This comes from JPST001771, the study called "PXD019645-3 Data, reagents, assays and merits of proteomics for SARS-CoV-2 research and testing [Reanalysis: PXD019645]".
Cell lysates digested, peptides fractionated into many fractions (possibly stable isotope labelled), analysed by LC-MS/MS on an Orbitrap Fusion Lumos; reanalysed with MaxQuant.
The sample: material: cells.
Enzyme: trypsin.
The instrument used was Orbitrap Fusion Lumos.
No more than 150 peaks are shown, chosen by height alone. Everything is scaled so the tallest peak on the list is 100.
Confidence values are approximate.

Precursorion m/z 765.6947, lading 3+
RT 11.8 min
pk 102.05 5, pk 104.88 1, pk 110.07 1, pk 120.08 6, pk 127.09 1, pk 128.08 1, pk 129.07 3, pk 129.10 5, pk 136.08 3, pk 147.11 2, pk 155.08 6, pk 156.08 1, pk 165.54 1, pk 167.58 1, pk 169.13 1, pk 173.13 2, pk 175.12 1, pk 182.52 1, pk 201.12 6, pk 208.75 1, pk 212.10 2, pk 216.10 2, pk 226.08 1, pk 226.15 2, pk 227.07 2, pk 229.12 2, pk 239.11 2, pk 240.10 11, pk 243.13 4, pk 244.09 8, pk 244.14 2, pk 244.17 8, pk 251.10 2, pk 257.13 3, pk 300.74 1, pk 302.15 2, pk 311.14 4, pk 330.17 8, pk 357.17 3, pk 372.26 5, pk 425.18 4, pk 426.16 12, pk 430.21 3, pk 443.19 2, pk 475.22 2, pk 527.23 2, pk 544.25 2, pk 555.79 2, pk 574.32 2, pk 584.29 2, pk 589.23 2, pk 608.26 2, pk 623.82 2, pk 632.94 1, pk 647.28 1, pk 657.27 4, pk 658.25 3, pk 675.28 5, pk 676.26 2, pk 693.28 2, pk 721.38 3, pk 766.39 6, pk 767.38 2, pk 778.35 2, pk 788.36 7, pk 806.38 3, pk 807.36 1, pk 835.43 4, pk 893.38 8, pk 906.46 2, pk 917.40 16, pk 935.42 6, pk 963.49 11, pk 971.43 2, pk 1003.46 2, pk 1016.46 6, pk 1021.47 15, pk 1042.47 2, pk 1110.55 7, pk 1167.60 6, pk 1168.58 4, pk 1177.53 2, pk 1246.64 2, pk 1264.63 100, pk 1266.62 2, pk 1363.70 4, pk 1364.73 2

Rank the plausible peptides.
QQADC[Carbamidomethyl]SLEVPGFGANFSDKPK - high

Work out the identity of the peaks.
102.05 (Imm-E) | 120.08 (Imm-F) | 127.09 (int. PG-CO) | 129.07 (int. GA) | 129.10 (y1-H2O) | 147.11 (y1) | 155.08 (int. PG) | 173.13 (int. SL-CO) | 201.12 (int. SL) | 226.15 (y2-H2O) | 229.12 (int. EV) | 239.11 (b2-H2O) | 240.10 (b2-NH3) | 243.13 (int. LE) | 244.14 (int. LE isotope) | 244.17 (y2) | 257.13 (b2) | 311.14 (b3-NH3) | 330.17 (int. SLE) | 372.26 (y3) | 425.18 (b4-H2O) | 426.16 (b4-NH3) | 430.21 (int. PGFGA) | 443.19 (b4) | 544.25 (int. PGFGAN) | 555.79 (y10++) | 574.32 (y5) | 584.29 (y11++) | 623.82 (y12-H2O++) | 721.38 (y6) | 835.43 (y7) | 906.46 (y8) | 963.49 (y9) | 1110.55 (y10) | 1167.60 (y11) | 1246.64 (y12-H2O) | 1264.63 (y12) | 1363.70 (y13)

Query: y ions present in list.
y1, y2, y3, y5, y6, y7, y8, y9, y10, y11, y12 and y13.

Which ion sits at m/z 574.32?
m/z 574.32 is due to y5, that is, the last 5 residues (SDKPK), charge 1+.

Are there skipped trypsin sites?
Missed sites: 0.